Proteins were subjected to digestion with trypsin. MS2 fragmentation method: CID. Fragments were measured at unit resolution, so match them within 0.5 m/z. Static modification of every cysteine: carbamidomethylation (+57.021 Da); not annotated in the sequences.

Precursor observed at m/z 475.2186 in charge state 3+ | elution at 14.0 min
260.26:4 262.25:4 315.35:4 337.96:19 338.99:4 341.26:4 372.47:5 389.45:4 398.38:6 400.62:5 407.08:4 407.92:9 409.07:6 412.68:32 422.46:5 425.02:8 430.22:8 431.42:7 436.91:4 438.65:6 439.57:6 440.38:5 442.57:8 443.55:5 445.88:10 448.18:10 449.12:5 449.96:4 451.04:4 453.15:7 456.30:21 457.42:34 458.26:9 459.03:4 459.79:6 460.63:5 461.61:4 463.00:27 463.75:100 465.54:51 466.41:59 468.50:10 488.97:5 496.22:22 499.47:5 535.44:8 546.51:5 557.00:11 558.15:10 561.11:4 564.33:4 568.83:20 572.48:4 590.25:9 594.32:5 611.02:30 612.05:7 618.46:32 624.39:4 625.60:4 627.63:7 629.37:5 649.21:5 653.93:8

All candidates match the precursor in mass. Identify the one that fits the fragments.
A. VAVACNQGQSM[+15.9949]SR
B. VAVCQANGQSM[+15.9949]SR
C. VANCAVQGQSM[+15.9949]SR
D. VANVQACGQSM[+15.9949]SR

VAVCQANGQSM[+15.9949]SR, labeled B. Number of matched b and y ions: 6 for A, 10 for B, 6 for C and 7 for D.

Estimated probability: 99%
Interpreted peaks: 262.25 y2, 430.22 b4, 496.22 y4, 568.83 y10-H2O++, 629.37 b6